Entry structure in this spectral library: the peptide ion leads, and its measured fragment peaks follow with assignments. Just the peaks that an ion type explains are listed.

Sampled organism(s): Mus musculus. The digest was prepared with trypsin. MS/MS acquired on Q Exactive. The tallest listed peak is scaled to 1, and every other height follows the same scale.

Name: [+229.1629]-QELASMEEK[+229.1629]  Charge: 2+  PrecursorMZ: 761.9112
230.170 [1.00] [whole tag]
330.235 [0.16] [a1]
358.229 [0.40] [b1]
376.276 [0.48] [y1]
459.279 [0.09] [a2]
487.272 [0.51] [b2]
505.317 [0.27] [y2]
572.362 [0.14] [a3]
600.354 [0.35] [b3]
634.362 [0.20] [y3]
671.393 [0.33] [b4]
740.416 [0.10] [b5-H2O]
752.907 [0.22] [precursor-H2O 2+]
753.406 [0.34] [precursor-NH3 2+]
758.427 [0.19] [b5]
765.402 [0.16] [y4]
852.431 [0.32] [y5]
889.465 [0.09] [b6]
923.472 [0.38] [y6]
1018.508 [0.19] [b7]
1036.560 [0.33] [y7]
1147.551 [0.22] [b8]
Estimated confidence: 0.99

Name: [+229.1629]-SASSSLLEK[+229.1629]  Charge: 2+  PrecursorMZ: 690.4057
230.170 [1.00] [whole tag]
289.208 [0.08] [a1]
317.202 [0.23] [b1]
360.245 [0.08] [a2]
376.276 [0.74] [y1]
388.237 [0.21] [b2]
475.273 [0.15] [b3]
505.318 [0.24] [y2]
562.304 [0.08] [b4]
618.403 [0.16] [y3]
621.339 [0.05] [a5]
649.337 [0.18] [b5]
681.413 [0.35] [precursor-H2O 2+]
731.488 [0.10] [y4]
734.423 [0.07] [a6]
762.422 [0.20] [b6]
818.520 [0.11] [y5]
875.504 [0.18] [b7]
905.544 [0.12] [y6]
992.582 [0.16] [y7]
1004.548 [0.23] [b8]
Estimated confidence: 0.99

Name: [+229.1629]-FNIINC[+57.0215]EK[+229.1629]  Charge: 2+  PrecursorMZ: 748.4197
230.170 [1.00] [whole tag]
349.248 [0.09] [a1]
376.278 [0.29] [y1]
377.240 [0.24] [b1]
491.282 [0.28] [b2]
604.372 [0.18] [b3]
717.457 [0.20] [b4]
739.912 [0.25] [precursor-NH3 2+]
779.403 [0.12] [y4]
831.502 [0.14] [b5]
892.481 [0.21] [y5]
1119.610 [0.17] [y7]
Estimated confidence: 0.99

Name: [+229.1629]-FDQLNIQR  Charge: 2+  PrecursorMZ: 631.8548
112.088 [0.05] [imm(R-NH3)]
120.081 [0.06] [imm(F)]
175.119 [0.64] [y1]
228.135 [0.06] [int LN]
230.170 [1.00] [whole tag]
242.150 [0.04] [int QL]
286.151 [0.19] [y2-NH3]
303.179 [0.09] [y2]
349.246 [0.06] [a1]
377.240 [0.12] [b1]
492.266 [0.63] [b2]
530.312 [0.07] [y4]
592.337 [0.06] [a3]
620.325 [0.33] [b3]
622.859 [0.11] [precursor-H2O 2+]
623.347 [0.23] [precursor-NH3 2+]
643.395 [0.07] [y5]
733.409 [0.23] [b4]
754.428 [0.08] [y6-NH3]
771.449 [0.58] [y6]
847.452 [0.41] [b5]
886.483 [0.15] [y7]
960.533 [0.19] [b6]
1088.591 [0.19] [b7]
Estimated confidence: 0.99

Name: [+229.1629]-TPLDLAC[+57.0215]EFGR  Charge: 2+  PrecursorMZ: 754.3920
112.087 [0.04] [imm(R-NH3)]
120.081 [0.09] [imm(F)]
133.043 [0.04] [imm(C(cam))]
158.092 [0.07] [y1-NH3]
175.118 [0.15] [y1]
215.114 [0.05] [y2-NH3]
230.170 [0.70] [whole tag]
290.081 [0.04] [int C[+57.0215]E]
303.223 [0.39] [a1]
326.170 [0.09] [int PLD]
331.218 [0.98] [b1]
362.183 [0.07] [y3-NH3]
379.208 [0.26] [y3]
508.251 [0.03] [y4]
513.360 [0.03] [a3]
541.352 [0.04] [b3]
651.256 [0.04] [y5-NH3]
656.381 [0.58] [b4]
668.286 [0.04] [y5]
739.319 [0.09] [y6]
745.388 [0.19] [precursor-H2O 2+]
769.464 [0.11] [b5]
840.501 [0.13] [b6]
852.403 [0.65] [y7]
967.433 [0.11] [y8]
1000.537 [0.04] [b7]
1080.509 [0.04] [y9]
1129.575 [0.13] [b8]
1177.568 [1.00] [y10]
Estimated confidence: 0.99